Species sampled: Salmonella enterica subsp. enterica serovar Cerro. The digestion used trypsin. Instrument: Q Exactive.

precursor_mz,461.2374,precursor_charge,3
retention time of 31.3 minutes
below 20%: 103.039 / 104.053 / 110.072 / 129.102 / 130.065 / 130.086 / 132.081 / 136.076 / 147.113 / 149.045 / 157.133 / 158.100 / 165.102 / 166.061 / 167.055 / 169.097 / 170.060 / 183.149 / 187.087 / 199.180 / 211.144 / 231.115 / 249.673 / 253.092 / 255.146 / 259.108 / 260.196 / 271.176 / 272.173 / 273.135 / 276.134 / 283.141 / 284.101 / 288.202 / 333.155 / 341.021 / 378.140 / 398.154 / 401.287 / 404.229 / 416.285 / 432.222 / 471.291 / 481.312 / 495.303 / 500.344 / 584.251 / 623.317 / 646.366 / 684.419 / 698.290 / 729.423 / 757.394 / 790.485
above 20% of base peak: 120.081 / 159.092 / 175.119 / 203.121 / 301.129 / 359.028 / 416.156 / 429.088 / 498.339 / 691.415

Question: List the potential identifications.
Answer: YHDPANWPLIR [99%]

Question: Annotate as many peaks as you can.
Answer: immonium H 110.072; immonium Y 136.076; immonium W 159.092; int PA 169.097; y1 175.119; int PL-CO 183.149; int PL 211.144; y4^2+ 249.673; int HD 253.092; y2-NH3 271.176; a2 273.135; int PAN 283.141; y2 288.202; b2 301.129; y3 401.287; b3 416.156; y4-NH3 481.312; y4 498.339; b5 584.251; y5 684.419; b6 698.290

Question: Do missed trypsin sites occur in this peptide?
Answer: The peptide contains none.

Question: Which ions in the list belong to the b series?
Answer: b2, b3, b5 and b6.

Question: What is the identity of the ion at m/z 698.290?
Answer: m/z 698.290 is due to b6, that is, the first 6 residues (YHDPAN), charge 1+.

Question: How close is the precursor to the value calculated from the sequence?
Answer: The deviation from the calculated m/z of 461.2386 is -2.5 ppm.